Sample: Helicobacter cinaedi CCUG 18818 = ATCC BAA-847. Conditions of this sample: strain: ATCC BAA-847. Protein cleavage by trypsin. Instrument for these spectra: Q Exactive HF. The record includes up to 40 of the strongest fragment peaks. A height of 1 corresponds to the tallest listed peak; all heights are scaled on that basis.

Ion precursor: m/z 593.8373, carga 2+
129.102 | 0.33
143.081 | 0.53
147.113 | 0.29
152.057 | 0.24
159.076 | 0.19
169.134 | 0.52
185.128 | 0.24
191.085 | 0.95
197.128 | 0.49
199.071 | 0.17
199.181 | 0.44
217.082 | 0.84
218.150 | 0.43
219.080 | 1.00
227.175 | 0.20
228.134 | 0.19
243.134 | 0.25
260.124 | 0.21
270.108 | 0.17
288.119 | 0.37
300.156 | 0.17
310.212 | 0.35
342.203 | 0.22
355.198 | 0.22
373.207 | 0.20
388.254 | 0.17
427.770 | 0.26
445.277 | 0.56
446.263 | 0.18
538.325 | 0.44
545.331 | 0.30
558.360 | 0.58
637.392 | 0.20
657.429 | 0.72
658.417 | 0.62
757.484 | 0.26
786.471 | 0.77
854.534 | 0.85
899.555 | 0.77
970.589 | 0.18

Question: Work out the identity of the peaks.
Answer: 217.082 b2 | 899.555 y9 | 786.471 y8 | 657.429 y7 | 558.360 y6 | 445.277 y5 | 218.150 y2 | 288.119 b3 | 129.102 y1-H2O | 147.113 y1 | 342.203 int LEV | 260.124 a3 | 228.134 int IGG | 970.589 y10 | 270.108 b3-H2O | 388.254 y4 | 300.156 int N(+0.98)AL | 199.071 b2-H2O

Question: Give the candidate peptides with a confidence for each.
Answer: TN(+0.98)ALEVIGGIAK 0.98

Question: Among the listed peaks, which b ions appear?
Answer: b2 and b3.

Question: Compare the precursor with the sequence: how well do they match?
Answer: Calc. m/z 593.8375, error -0.4 ppm.

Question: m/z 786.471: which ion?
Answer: The peak at m/z 786.471 is y8: the last 8 residues (EVIGGIAK), charge 1+.